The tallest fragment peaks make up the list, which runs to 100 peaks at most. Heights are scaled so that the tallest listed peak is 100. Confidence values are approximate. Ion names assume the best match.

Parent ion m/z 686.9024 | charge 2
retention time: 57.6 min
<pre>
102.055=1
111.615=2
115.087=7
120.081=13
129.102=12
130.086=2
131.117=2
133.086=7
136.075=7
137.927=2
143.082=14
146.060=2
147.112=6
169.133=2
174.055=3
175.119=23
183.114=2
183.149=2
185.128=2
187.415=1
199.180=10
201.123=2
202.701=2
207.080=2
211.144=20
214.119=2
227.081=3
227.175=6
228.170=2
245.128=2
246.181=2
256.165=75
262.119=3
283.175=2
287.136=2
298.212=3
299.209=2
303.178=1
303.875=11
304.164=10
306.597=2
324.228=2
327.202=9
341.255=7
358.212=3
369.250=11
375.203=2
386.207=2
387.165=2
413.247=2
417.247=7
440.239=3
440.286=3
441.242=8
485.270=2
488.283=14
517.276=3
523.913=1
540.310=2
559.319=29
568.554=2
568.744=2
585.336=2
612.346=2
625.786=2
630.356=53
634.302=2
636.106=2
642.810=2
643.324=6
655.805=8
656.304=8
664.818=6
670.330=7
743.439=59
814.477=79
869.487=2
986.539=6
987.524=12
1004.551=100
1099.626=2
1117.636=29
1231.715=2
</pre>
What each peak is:
  102.055 Imm-E
  115.087 a2
  143.082 b2
  175.119 y1
  185.128 int(AL)
  199.180 int(LL-CO)
  214.119 int(AAA)
  227.175 int(LL)
  228.170 a3
  256.165 b3
  262.119 int(W[+3.9949]A)
  287.136 y2-NH3
  298.212 int(ALL)
  304.164 y2
  327.202 int(ALAA)
  341.255 a4
  369.250 b4
  375.203 int(LW[+3.9949]A)
  417.247 y3
  488.283 y4
  559.319 b5
  612.346 b6-H2O
  630.356 b6
  743.439 b7
  814.477 b8
  986.539 y9-H2O
  987.524 y9-NH3
  1004.551 y9
  1099.626 y10-H2O
  1117.636 y10
Proposed sequence: AALLW[+3.9949]ALAAALER
Certainty: fairly high, 90%
Alternatives: n/a
PTMs: oxidation to kynurenine on W5
Chemical formula: C63H105N17O17
Monoisotopic mass: 1371.7874 Da
Mass error: +2.0 ppm
Explained intensity: 74%
Protein: Aldehyde dehydrogenase family 16 member A1 (ALDH16A1, Q8IZ83)
Taxon: Homo sapiens
Order not shown by the fragments: none

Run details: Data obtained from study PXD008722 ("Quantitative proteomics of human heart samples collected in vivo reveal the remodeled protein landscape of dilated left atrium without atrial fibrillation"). The sample was obtained from Homo sapiens. Protein digestion was performed with trypsin. Mass spectrometer: Q Exactive. Fragmentation method: HCD.